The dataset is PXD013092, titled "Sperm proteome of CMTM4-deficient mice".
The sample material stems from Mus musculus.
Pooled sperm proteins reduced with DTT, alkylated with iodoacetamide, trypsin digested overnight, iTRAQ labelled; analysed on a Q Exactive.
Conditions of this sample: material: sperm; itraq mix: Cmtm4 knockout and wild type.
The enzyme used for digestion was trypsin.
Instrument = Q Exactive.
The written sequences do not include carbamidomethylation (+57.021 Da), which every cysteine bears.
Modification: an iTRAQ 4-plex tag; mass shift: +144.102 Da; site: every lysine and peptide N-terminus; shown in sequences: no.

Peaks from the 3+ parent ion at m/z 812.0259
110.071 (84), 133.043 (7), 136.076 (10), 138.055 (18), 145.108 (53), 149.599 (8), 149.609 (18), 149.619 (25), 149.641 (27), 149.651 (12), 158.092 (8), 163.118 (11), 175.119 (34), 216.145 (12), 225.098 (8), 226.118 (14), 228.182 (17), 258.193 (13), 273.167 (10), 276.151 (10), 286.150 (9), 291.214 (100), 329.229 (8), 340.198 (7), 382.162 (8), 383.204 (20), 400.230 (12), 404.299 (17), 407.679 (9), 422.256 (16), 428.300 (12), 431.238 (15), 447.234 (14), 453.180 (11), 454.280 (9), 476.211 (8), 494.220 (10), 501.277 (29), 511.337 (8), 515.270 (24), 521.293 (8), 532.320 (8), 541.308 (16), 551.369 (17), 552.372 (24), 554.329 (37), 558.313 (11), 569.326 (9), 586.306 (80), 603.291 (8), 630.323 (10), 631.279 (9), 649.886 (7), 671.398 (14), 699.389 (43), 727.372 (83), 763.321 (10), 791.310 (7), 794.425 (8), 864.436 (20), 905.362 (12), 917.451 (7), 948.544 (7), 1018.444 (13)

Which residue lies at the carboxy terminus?
The residue is arginine (R).

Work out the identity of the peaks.
175.119 = y1 +R; 400.230 = y3 +PQ; 501.277 = y4 +T; 630.323 = y5 +E; 727.372 = y6 +P; 864.436 = y7 +H; 276.151 = b1 +M; 494.220 = b3 +MS; 631.279 = b4 +H; 791.310 = b5 +C; 905.362 = b6 +N; 453.180 = b6²⁺; 1018.444 = b7 +L; 158.092 = y1-NH3; 286.150 = y2-NH3; 383.204 = y3-NH3; 476.211 = b3-H2O; 763.321 = a5; 110.071 = Imm-H; 133.043 = Imm-C(cam); 145.108 = tag ion

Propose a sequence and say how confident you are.
MMSHCNLWDNHHPETPQR (0.99)

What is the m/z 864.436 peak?
Peak m/z 864.436 -> y7: the last 7 residues (HPETPQR), charge 1+.